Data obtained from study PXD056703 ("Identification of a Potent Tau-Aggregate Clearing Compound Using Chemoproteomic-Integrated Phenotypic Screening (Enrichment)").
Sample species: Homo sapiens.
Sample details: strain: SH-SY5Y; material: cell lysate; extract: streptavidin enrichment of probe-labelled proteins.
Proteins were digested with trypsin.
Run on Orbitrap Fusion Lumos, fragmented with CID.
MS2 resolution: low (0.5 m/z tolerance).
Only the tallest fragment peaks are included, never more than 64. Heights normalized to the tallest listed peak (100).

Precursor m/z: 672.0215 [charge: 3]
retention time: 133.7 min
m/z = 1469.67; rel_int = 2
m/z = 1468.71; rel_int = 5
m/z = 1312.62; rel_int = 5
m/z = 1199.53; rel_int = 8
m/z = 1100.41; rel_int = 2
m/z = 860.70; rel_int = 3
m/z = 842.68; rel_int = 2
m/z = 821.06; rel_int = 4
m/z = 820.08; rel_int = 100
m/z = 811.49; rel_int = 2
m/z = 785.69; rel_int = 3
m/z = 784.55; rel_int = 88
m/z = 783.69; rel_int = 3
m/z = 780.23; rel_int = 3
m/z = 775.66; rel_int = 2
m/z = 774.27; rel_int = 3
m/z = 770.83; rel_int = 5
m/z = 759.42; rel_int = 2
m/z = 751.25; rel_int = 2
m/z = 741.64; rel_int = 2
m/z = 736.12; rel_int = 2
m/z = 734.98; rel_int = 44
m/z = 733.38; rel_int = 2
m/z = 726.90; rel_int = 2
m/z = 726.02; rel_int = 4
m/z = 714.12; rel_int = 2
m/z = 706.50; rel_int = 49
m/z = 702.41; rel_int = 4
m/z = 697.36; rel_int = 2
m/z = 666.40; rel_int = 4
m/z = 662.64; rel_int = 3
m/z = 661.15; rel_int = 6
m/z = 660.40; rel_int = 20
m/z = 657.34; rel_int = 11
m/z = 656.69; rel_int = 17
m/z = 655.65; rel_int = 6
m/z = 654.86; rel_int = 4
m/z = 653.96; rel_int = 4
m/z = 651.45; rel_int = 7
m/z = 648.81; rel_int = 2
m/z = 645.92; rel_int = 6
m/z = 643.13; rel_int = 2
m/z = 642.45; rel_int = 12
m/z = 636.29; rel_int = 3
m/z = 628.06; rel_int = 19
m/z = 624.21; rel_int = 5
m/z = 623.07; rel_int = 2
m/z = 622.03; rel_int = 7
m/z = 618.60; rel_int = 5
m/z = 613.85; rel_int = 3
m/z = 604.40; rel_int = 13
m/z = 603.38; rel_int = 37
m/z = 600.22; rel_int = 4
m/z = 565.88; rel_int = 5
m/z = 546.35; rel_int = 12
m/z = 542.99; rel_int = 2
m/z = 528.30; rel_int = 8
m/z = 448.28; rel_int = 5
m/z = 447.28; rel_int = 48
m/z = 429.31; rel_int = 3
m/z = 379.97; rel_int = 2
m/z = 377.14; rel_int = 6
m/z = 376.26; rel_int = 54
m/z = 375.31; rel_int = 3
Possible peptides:
#1 FSNTGEDWYVLVGVAK[TMT6plex]: 99%
Molecular formula: C91[13C]4H141N20[15N]O27
Theoretical neutral mass: 2013.0410 Da
Explained intensity: 73%
Bonds covered: 9 of 15
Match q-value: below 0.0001
Protein match: Splicing factor 3B subunit 3 (SF3B3, Q15393)
Residues: 896-911
Stretches of unproven order: F1-E6, W8-Y9
Fragment assignments: y1 +K[TMT6plex] 376.26 | y2 +A 447.28 | y3 +V 546.35 | y4 +G 603.38 | y5 +V 702.41 | b6 636.29 | b7 +D 751.25 | b9 +WY 1100.41 | b10 +V 1199.53 | b10^2+ 600.22 | b11 +L 1312.62 | b11^2+ 656.69 | b12^2+ +V 706.50 | b13 +G 1468.71 | b13^2+ 734.98 | b14^2+ +V 784.55 | b15^2+ +A 820.08 | y2-18 429.31 | y3-18 528.30 | y1 iso1 377.14 | y2 iso1 448.28 | y4 iso1 604.40 | b13 iso1 1469.67